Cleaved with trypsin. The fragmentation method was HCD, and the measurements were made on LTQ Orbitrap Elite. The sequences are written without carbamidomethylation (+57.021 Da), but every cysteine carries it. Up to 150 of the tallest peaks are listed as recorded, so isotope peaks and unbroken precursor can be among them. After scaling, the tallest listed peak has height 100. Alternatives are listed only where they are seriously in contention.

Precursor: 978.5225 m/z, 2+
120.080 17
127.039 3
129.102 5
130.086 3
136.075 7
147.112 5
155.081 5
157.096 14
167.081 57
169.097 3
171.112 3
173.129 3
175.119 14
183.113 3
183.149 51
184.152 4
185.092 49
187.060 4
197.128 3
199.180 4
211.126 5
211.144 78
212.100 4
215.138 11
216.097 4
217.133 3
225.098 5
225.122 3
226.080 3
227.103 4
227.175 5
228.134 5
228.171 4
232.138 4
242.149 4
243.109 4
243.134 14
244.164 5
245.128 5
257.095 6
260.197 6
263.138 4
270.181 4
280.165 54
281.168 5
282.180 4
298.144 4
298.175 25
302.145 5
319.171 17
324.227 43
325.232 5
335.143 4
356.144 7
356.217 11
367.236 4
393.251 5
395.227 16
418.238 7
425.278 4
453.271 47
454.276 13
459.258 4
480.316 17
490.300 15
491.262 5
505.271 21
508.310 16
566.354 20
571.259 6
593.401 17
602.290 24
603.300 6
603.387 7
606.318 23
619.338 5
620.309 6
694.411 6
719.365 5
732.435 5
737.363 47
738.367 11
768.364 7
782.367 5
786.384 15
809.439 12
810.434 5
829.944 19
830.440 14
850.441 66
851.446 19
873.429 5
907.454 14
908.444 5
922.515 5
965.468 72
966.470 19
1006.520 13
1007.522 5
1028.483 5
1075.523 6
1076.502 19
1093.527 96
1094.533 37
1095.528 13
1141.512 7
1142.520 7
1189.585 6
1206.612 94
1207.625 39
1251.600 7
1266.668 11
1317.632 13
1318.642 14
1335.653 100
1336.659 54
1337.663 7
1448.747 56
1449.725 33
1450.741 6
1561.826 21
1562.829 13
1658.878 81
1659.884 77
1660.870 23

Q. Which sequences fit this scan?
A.
* PSLPLLELQDIMTSVSGR (prob. 99%)

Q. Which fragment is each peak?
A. y12 1335.653, y10 1093.527, y11 1206.612, y15 1658.878, int LP 211.144, y15 13C 1659.884, y9 965.468, y8 850.441, b2-H2O 167.081, y13 1448.747, b3-H2O 280.165, y12 13C 1336.659, int LP-CO 183.149, b2 185.092, int PLLE 453.271, y7 737.363, int LPL 324.227, y11 13C 1207.625, y10 13C 1094.533, b3 298.175, y6 606.318, y14 1561.826, y5 505.271, int PLLEL 566.354, y9 13C 966.470, y8 13C 851.446, y15++ 829.944, y10-NH3 1076.502, a5 480.316, y3 319.171, b4 395.227, b5 508.310, b5-H2O 490.300, int LE 243.134, y15++ 13C 830.440, y1 175.119, y12-H2O 13C 1318.642, a2 157.096, y14 13C 1562.829, y10 13C2 1095.528, y12-H2O 1317.632, int PLLE 13C 454.276, y7 13C 738.367, int LE-CO 215.138, int LLE 356.217, b6-H2O 603.387, y4 418.238, y12 13C2 1337.663, int PLLELQ 694.411, y10-H2O 1075.523, y11-NH3 1189.585, int LPL 13C 325.232, int LL 227.175, b3-H2O 13C 281.168, y3-NH3 302.145, a3 270.181, int LL-CO 199.180, y2 232.138, int LQ 242.149, a4 367.236, int LP-CO 13C 184.152, int LE-H2O 225.122

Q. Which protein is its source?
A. Acetyl-CoA carboxylase 1 (ACACA, Q13085), residues 892 to 909.

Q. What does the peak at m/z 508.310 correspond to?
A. Peak m/z 508.310 -> b5: the first 5 residues (PSLPL), charge 1+.